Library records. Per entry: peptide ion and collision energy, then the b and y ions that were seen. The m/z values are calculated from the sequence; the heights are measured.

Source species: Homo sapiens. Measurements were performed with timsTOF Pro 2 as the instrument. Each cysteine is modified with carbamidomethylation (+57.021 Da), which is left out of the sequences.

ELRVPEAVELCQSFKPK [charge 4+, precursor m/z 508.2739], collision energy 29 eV
244.166		13 "y2",
249.655		28 "b4^2",
298.182		23 "b5^2",
372.261		46 "y3",
399.235		18 "b3",
447.729		37 "y7^2",
498.303		51 "b4",
504.271		41 "y8^2",
519.329		17 "y4",
568.792		29 "y9^2",
595.356		15 "b5",
606.361		17 "y5",
653.845		28 "y11^2",
724.399		100 "b6",
734.420		42 "y6",
766.893		17 "y13^2",
795.436		35 "b7",
894.450		19 "y7",
894.477		28 "y15^2",
894.504		19 "b8",
1007.534		34 "y8",
1023.547		7 "b9",
1136.577		17 "y9"

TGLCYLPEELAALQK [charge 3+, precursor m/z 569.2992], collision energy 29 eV
275.171		35 "y2",
388.255		61 "y3",
432.191		30 "b4",
459.293		51 "y4",
499.779		40 "y9^2",
530.330		55 "y5",
595.254		44 "b5",
643.414		76 "y6",
708.339		100 "b6",
772.456		49 "y7",
805.391		26 "b7",
901.499		37 "y8",
934.434		24 "b8",
998.552		48 "y9",
1063.476		38 "b9"

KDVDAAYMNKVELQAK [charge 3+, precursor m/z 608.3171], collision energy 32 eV
218.150		15 "y2",
244.129		80 "b2",
343.198		68 "b3",
408.253		95 "y7^2",
447.705		65 "b8^2",
458.225		36 "b4",
459.293		42 "y4",
529.262		99 "b5",
530.795		59 "y9^2",
588.335		72 "y5",
600.299		39 "b6",
612.326		48 "y10^2",
618.308		72 "b11^2",
682.829		66 "b12^2",
683.363		100 "y12^2",
687.404		79 "y6",
763.362		21 "b7",
790.411		52 "y14^2",
803.401		45 "b14^2",
815.499		23 "y7",
847.925		53 "y15^2",
894.403		47 "b8",
929.541		35 "y8",
1008.445		19 "b9",
1060.582		39 "y9",
1365.719		47 "y12"

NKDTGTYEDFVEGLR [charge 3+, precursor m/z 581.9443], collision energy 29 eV
360.706		100 "y6^2",
474.267		66 "y4",
617.289		63 "b6",
835.431		58 "y7",
964.473		47 "y8",
1024.422		81 "b9"

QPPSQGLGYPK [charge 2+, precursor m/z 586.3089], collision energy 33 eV
244.166		46 "y2",
323.171		39 "b3",
407.229		46 "y3",
410.203		49 "b4",
464.250		59 "y4",
577.334		71 "y5",
634.356		57 "y6",
708.367		72 "b7",
762.414		100 "y7",
765.389		35 "b8",
849.446		46 "y8",
946.499		91 "y9",
1025.505		45 "b10",
1043.552		31 "y10"

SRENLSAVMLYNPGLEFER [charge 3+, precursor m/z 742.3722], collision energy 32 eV
373.183		23 "b3",
379.693		52 "b7^2",
424.219		25 "y7^2",
429.227		100 "b8^2",
481.241		23 "y8^2",
494.748		37 "b9^2",
551.290		41 "b10^2",
562.772		38 "y9^2",
580.273		42 "y4",
600.310		27 "b5",
632.821		32 "b11^2",
684.834		40 "y11^2",
687.342		33 "b6",
693.357		4 "y5",
734.369		18 "y12^2",
750.378		25 "y6",
758.379		45 "b7",
766.880		22 "b14^2",
823.422		52 "b15^2",
847.431		67 "y7",
857.448		59 "b8",
961.474		36 "y8",
961.477		51 "b17^2",
988.488		45 "b9",
991.488		22 "y17^2",
1101.572		18 "b10",
1124.537		44 "y9",
1237.621		12 "y10",
1264.635		5 "b11",
1368.662		10 "y11",
1378.678		45 "b12",
1538.767		4 "y13"